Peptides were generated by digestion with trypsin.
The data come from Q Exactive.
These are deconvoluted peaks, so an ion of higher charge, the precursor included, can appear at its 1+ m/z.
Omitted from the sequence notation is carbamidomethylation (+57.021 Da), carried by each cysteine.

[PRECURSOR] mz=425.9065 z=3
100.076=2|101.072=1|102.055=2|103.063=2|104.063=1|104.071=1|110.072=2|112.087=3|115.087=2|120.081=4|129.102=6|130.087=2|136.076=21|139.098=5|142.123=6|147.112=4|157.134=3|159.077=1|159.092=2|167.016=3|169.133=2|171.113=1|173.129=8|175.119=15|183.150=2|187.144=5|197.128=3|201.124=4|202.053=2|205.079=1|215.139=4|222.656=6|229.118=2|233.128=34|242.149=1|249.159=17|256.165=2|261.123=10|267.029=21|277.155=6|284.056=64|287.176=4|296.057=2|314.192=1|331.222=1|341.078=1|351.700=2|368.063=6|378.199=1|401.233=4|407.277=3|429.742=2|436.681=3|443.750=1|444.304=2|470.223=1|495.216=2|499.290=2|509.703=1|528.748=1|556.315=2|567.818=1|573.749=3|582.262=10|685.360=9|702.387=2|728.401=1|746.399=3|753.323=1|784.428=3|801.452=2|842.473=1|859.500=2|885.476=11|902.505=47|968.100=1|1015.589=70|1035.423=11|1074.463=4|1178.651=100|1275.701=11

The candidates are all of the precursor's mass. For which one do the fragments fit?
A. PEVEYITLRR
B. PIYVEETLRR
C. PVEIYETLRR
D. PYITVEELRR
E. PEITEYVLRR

Option: D; peptide: PYITVEELRR.

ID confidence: confident, 99%
Fragment annotation: E immonium at 102.055; R-NH3 immonium at 112.087; Y immonium at 136.076; internal TV-CO at 173.129; y1 at 175.119; internal IT-CO at 187.144; internal IT-H2O at 197.128; internal TV at 201.124; internal IT at 215.139; y3 2+ at 222.656; internal VE at 229.118; a2 at 233.128; internal YI-CO at 249.159; b2 at 261.123; internal YI at 277.155; y4 2+ at 287.176; y2-NH3 at 314.192; y2 at 331.222; y5 2+ at 351.700; y6 2+ at 401.233; y3 at 444.304; y8-H2O 2+ at 499.290; b5-H2O at 556.315; b6-H2O at 685.360; y5 at 702.387; y6-NH3 at 784.428; y6 at 801.452; y7-NH3 at 885.476; y7 at 902.505; y8 at 1015.589; y9 at 1178.651; prec at 1275.701